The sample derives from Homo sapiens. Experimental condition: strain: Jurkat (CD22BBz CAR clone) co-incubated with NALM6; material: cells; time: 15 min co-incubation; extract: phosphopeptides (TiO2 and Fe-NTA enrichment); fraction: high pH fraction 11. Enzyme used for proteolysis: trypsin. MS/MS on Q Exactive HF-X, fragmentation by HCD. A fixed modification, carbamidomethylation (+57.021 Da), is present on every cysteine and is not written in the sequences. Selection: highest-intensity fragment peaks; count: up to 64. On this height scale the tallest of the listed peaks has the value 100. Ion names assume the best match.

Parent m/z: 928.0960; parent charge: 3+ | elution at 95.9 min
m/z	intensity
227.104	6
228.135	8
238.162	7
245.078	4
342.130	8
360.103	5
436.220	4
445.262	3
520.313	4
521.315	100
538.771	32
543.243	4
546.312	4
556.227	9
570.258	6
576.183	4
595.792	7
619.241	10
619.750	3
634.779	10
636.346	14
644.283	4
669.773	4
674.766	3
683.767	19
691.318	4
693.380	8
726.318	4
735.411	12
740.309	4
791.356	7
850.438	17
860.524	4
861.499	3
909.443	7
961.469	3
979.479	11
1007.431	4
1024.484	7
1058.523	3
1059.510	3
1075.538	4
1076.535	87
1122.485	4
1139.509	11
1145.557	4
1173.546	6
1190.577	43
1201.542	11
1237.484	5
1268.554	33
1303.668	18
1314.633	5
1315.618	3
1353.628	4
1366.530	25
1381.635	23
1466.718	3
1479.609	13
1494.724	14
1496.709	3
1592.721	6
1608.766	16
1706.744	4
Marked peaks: 238.162 [y(2)], 521.315 [y(5)], 636.346 [y(6)], 735.411 [y(7)], 850.438 [y(8)], 979.479 [y(9)], 1076.535 [y(10)], 538.771 [y(10)(2+)], 1190.577 [y(11)], 595.792 [y(11)(2+)], 1303.668 [y(12)], 543.243 [b(4)], 644.283 [b(5)], 791.356 [b(6)], 1007.431 [b(8)], 1237.484 [b(10)], 619.241 [b(10)(2+)], 1366.530 [b(11)], 683.767 [b(11)(2+)], 1479.609 [b(12)], 740.309 [b(12)(2+)], 1706.744 [b(14)], 961.469 [y(9)-H2O], 1058.523 [y(10)-H2O], 1059.510 [y(10)-NH3], 1173.546 [y(11)-NH3], 445.262 [b(4)-H3PO4], 546.312 [b(5)-H3PO4], 693.380 [b(6)-H3PO4], 1024.484 [b(9)-H3PO4], 1139.509 [b(10)-H3PO4], 570.258 [b(10)-H3PO4(2+)], 1268.554 [b(11)-H3PO4], 634.779 [b(11)-H3PO4(2+)], 674.766 [b(11)-H2O(2+)], 1381.635 [b(12)-H3PO4], 691.318 [b(12)-H3PO4(2+)], 1494.724 [b(13)-H3PO4], 1608.766 [b(14)-H3PO4], 1122.485 [b(19)-H2O(2+)], 227.104 [PE internal], 228.135 [IN internal], 245.078 [ED internal], 342.130 [PED internal], 360.103 [EDD internal], 556.227 [PEDVD internal]
Likeliest peptide: NS(ph)R(+6)VTFSEDDEIINPEDVDPSVGR(+6)
Match confidence: 98%
Not ruled out: none
Elemental formula: C100[13C]12H177N32O48P | Precursor error: +4.6 ppm | Backbone bonds with an ion: 15 of 23 | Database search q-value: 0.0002 | Protein's organism: Homo sapiens | Residues the ladder does not order: N1-V4, S7-E8, P20-V22, G23-R24